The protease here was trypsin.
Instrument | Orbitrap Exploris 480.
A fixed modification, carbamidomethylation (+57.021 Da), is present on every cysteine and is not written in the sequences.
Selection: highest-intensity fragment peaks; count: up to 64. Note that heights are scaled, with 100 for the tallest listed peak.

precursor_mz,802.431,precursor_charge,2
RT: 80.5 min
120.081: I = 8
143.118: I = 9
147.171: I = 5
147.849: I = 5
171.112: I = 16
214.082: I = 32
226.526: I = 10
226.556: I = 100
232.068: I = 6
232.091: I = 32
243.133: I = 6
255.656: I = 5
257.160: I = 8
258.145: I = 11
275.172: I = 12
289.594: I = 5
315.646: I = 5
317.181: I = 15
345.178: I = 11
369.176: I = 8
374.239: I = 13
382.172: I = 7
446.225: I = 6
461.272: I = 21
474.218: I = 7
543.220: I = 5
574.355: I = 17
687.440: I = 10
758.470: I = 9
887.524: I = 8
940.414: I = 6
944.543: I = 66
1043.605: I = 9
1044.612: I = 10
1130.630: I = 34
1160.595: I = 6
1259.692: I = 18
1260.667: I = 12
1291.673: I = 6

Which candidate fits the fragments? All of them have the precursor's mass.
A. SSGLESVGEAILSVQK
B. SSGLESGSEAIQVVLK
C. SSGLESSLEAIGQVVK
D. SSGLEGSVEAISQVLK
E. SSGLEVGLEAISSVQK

Answer: A (SSGLESVGEAILSVQK).

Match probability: 99%
Peak labels:
944.543,y9
1130.630,y11
214.082,b3-H2O
232.091,b3
461.272,y4
1259.692,y12
574.355,y5
171.112,int. GL
317.181,a4
374.239,y3
275.172,y2
258.145,y2-NH3
345.178,b4
687.440,y6
1044.612,y10 M+1
1043.605,y10
758.470,y7
143.118,int. GL-CO
887.524,y8
257.160,y2-H2O
474.218,b5
243.133,int. LE
446.225,a5